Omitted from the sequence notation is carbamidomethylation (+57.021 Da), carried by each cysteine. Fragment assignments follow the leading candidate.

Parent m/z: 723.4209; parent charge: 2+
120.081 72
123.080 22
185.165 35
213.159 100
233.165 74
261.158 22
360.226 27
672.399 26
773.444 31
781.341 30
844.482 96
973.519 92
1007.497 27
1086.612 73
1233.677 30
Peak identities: {"imm(F)": 120.081, "a(2)": 185.165, "b(2)": 213.159, "internal LF-CO": 233.165, "internal LF": 261.158, "b(3)": 360.226, "y(6)": 672.399, "y(7)": 773.444, "y(8)": 844.482, "y(9)": 973.519, "y(10)": 1086.612, "y(11)": 1233.677}
Potential peptides:
1. VLFLEATDAVLVR (0.99)
Formula: C67H112N16O19
Calculated monoisotopic mass: 1444.8290 Da
Bonds covered: 6 of 12
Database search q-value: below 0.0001
Source protein: GlmZ(SRNA)-inactivating NTPase (RAM_14125, A0A9R0NVC5)
Position in protein: 85-97
Stretches of unproven order: V1-L2, D8-R13

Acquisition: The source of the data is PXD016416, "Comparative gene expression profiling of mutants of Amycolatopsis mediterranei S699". Organism(s): Amycolatopsis mediterranei S699. Sample details: material: cells. The protease used was trypsin. Measurements were performed with Q Exactive as the instrument.